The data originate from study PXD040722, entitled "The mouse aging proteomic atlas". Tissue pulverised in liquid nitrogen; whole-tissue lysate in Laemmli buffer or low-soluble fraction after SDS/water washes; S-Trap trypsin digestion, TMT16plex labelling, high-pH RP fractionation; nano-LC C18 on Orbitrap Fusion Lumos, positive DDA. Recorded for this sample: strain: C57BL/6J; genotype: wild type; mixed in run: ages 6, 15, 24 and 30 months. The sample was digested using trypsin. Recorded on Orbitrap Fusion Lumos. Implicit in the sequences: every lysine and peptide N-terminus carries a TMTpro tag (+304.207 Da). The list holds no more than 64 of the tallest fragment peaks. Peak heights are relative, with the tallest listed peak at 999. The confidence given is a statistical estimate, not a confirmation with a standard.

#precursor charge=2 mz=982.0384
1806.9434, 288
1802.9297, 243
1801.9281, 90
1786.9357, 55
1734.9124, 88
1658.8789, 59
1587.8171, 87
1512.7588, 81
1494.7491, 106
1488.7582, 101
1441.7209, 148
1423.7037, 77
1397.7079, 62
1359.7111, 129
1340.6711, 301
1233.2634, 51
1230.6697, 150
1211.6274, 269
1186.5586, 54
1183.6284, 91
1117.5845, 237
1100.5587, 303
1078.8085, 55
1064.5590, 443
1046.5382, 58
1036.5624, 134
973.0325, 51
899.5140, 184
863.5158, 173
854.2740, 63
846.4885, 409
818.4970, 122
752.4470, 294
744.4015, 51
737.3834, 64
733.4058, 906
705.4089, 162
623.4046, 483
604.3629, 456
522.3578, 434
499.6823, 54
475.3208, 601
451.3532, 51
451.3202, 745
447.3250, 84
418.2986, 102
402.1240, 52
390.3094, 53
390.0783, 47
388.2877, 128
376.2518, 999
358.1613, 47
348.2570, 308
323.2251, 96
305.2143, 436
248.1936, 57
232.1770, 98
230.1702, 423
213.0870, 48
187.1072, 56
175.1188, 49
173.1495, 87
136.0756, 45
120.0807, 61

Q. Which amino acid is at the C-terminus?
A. K, lysine.

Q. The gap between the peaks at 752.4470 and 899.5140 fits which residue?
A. The peaks are 147.0670 apart, matching phenylalanine (F) with residue mass 147.0684.

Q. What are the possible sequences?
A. AVEEIW[Dioxidation]FETAK
How sure: 90%

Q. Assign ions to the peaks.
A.
120.0807 → F immonium
305.2143 → intact tag
348.2570 → a1+
358.1613 → internal VEE
376.2518 → b1+
447.3250 → a2+
451.3202 → y1+
475.3208 → b2+
522.3578 → y2+
604.3629 → b3+
623.4046 → y3+
705.4089 → a4+
733.4058 → b4+
752.4470 → y4+
818.4970 → a5+
846.4885 → b5+
899.5140 → y5+
973.0325 → p-H2O++
1036.5624 → a6+
1064.5590 → b6+
1100.5587 → y6-NH3+
1117.5845 → y6+
1183.6284 → a7+
1211.6274 → b7+
1230.6697 → y7+
1340.6711 → b8+
1359.7111 → y8+
1423.7037 → b9-H2O+
1441.7209 → b9+
1488.7582 → y9+
1494.7491 → b10-H2O+
1512.7588 → b10+
1587.8171 → y10+

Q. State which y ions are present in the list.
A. y1, y2, y3, y4, y5, y6, y7, y8, y9 and y10.

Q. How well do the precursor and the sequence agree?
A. Against the calculated m/z of 982.0370, the error is +1.4 ppm.

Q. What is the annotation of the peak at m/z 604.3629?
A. m/z 604.3629 is due to b3+, that is, the first 3 residues (AVE), charge 1+.

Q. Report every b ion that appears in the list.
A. b1, b2, b3, b4, b5, b6, b7, b8, b9 and b10.